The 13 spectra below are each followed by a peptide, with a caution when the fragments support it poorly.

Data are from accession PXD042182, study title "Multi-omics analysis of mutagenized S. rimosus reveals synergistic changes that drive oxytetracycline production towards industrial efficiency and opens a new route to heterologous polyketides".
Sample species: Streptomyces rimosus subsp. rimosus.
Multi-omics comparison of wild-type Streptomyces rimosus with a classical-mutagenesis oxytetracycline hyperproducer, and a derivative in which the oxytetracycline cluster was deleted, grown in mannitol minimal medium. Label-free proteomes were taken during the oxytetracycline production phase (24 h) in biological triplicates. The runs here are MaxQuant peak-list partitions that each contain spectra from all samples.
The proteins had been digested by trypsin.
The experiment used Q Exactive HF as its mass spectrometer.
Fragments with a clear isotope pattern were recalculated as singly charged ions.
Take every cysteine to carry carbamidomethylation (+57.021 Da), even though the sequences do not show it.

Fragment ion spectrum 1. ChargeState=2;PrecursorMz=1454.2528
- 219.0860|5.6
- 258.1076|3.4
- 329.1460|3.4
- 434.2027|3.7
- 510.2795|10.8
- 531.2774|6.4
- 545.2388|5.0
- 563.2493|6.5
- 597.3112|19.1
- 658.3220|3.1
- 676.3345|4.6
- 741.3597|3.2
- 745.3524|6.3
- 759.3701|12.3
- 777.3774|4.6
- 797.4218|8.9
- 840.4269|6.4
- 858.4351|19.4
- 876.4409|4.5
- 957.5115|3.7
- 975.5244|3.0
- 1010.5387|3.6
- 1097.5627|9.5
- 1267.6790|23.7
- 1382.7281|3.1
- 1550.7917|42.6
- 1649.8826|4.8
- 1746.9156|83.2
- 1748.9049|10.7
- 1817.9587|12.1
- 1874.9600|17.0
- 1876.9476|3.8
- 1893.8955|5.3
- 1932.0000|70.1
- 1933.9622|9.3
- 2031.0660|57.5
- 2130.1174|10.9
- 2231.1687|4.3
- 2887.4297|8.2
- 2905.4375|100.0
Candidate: no peptide assigned

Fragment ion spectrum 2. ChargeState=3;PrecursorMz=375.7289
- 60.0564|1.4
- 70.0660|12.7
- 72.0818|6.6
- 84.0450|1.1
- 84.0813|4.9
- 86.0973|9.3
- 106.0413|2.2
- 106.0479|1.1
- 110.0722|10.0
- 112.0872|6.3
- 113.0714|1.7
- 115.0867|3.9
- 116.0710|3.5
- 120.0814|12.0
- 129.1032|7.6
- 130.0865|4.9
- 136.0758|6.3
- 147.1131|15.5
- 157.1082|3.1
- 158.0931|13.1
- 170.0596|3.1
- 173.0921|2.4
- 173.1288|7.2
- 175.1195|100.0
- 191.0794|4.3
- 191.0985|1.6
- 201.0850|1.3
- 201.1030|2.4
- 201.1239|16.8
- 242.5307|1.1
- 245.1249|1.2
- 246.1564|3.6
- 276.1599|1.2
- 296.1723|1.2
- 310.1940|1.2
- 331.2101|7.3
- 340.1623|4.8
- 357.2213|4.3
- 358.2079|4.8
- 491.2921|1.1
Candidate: unassigned

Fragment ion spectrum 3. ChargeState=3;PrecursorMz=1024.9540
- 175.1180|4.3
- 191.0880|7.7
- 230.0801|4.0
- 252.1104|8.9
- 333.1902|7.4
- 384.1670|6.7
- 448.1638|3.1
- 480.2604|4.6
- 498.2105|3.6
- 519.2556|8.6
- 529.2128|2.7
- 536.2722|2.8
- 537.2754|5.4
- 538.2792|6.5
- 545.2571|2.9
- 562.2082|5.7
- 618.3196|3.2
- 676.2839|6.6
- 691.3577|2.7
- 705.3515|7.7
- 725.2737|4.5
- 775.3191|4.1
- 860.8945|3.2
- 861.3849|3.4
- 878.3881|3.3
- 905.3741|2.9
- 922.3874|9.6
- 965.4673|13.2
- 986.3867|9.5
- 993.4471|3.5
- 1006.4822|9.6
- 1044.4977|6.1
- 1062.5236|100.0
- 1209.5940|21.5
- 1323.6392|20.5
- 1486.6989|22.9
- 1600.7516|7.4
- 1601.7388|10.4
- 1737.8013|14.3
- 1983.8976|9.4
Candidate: not identified

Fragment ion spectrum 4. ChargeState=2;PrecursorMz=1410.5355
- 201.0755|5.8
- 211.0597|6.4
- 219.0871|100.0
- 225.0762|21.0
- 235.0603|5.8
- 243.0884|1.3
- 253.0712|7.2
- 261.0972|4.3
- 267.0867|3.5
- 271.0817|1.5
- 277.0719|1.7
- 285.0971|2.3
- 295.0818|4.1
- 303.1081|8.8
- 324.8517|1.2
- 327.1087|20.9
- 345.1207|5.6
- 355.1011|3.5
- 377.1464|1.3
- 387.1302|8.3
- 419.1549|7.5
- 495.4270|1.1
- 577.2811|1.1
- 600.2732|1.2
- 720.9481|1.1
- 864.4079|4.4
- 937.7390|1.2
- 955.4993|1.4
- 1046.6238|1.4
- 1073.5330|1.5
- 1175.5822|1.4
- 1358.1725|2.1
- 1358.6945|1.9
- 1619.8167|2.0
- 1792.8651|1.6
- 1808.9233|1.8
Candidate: no reliable match

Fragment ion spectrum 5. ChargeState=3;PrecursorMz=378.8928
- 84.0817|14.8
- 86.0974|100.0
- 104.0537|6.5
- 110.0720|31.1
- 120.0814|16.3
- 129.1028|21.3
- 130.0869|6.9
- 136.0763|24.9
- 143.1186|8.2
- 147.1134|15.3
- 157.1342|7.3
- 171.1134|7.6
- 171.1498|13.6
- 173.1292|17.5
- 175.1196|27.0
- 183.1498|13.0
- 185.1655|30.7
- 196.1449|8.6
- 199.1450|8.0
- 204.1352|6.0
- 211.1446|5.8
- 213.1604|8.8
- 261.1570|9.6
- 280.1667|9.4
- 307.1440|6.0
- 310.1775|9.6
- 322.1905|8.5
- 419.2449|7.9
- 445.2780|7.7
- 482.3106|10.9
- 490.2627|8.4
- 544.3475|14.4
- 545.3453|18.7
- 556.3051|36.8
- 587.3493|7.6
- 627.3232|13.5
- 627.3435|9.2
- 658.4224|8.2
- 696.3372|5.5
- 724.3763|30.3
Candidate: LVVVPHEVSR (strong, 85%)
Peak identities: y1 at 175.1196 | y4 at 490.2627 | y5 at 627.3232 | y6 at 724.3763 | b2 at 213.1604 | a2 at 185.1655 | int(VV-CO) at 171.1498 | int(VV) at 199.1450 | Imm-L/I at 86.0974 | Imm-H at 110.0720

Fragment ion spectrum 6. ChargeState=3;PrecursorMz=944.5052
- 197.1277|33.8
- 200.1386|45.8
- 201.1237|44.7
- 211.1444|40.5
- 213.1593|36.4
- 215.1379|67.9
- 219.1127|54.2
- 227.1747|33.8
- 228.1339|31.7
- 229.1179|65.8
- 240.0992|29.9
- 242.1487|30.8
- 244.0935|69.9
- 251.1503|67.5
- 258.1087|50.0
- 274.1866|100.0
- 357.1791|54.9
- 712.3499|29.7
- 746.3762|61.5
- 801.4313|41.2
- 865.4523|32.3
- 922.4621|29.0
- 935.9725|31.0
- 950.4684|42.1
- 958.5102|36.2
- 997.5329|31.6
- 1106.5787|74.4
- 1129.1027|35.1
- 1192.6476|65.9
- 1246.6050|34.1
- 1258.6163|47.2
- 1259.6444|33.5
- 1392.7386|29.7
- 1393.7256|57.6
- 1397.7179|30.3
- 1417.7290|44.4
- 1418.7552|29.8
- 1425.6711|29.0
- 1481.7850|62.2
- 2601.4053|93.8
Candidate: none found

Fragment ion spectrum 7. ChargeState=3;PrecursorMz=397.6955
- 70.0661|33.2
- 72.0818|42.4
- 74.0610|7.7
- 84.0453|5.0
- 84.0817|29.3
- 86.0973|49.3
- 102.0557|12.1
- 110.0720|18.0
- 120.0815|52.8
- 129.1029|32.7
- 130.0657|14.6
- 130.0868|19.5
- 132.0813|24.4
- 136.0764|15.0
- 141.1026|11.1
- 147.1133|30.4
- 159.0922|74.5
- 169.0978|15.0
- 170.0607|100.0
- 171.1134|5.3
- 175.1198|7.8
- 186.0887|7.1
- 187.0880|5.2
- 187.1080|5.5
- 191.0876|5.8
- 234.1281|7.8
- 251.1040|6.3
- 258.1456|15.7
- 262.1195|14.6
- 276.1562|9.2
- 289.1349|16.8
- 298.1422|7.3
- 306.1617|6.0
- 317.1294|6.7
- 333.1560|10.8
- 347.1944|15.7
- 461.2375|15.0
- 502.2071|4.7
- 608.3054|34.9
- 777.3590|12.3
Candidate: unassigned

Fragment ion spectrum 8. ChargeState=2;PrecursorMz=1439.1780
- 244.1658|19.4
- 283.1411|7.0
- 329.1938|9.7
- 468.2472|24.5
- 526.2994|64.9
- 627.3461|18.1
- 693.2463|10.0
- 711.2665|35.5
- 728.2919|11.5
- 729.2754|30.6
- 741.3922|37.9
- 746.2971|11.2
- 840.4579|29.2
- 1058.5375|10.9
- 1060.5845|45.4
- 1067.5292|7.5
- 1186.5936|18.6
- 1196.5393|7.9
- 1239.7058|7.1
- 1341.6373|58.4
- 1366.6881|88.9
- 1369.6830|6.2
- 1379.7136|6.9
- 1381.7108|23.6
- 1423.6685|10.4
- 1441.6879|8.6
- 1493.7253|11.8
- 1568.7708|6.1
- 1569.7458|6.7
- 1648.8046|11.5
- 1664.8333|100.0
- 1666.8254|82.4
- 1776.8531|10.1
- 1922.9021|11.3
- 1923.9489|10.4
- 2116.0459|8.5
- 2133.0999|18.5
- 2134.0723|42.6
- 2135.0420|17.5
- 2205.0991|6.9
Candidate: not identified

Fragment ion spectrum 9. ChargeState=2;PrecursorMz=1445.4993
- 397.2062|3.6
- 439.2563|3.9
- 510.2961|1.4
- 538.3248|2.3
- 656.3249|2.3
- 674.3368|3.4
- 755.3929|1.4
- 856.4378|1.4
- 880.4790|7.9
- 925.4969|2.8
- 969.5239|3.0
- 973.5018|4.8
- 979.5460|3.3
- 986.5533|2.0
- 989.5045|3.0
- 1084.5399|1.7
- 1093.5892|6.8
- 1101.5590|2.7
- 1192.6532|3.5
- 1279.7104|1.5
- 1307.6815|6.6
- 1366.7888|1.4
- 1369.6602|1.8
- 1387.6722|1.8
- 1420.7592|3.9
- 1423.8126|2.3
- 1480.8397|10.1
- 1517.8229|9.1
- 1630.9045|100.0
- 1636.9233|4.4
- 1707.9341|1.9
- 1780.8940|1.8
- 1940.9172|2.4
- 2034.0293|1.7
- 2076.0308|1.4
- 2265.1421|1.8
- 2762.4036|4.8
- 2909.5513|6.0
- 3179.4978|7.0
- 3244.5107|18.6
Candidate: no reliable match

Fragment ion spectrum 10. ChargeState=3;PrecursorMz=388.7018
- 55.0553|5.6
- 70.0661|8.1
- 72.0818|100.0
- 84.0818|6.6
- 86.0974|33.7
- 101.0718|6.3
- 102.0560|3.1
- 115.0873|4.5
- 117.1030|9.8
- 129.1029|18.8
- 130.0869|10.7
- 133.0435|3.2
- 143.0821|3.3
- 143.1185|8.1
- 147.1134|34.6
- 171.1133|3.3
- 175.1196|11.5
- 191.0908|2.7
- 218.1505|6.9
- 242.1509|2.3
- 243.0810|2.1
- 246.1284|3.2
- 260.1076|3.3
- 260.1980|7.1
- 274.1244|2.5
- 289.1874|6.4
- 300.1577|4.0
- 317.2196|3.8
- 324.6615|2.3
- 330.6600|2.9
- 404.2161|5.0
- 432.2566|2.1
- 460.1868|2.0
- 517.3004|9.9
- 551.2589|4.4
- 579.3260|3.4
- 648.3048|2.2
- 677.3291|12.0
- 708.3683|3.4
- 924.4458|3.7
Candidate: not identified

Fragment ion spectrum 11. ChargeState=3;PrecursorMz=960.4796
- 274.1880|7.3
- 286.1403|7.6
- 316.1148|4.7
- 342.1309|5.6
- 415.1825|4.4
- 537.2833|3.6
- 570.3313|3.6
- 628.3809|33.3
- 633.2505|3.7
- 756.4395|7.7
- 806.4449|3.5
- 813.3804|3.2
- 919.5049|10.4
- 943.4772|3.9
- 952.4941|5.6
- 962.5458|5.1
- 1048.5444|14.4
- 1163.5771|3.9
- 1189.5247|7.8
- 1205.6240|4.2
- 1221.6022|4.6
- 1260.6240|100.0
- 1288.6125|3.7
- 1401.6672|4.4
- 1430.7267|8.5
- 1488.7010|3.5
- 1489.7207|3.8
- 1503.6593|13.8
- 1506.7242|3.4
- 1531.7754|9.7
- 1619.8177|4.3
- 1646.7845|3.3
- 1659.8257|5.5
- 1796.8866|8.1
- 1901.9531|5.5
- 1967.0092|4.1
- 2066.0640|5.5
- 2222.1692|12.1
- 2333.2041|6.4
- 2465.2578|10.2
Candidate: not identified

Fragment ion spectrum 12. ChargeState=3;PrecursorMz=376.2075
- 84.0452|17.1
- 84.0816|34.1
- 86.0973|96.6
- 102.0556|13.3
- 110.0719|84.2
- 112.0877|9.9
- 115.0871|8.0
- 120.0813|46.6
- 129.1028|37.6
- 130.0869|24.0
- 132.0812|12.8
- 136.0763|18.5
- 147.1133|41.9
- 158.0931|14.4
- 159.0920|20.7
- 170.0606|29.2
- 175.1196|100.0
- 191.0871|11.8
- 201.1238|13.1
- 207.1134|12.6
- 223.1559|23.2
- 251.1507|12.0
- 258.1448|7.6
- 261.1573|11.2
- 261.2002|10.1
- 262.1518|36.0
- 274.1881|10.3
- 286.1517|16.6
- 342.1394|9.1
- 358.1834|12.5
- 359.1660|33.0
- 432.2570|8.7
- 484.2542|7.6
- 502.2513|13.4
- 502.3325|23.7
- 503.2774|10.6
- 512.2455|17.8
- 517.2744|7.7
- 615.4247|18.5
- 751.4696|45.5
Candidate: unassigned

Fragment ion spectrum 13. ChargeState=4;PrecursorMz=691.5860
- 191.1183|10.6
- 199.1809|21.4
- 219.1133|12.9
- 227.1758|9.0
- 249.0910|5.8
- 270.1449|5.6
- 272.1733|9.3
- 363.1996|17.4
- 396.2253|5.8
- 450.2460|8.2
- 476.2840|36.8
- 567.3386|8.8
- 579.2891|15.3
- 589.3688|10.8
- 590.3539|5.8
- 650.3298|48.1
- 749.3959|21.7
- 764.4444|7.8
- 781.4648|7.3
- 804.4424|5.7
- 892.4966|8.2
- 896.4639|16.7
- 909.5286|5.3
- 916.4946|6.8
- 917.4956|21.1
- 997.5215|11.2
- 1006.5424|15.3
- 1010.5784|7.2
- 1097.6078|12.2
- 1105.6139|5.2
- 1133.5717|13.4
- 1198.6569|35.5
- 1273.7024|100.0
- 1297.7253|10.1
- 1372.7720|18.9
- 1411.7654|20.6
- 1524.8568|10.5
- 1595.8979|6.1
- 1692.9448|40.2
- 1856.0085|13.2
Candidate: none found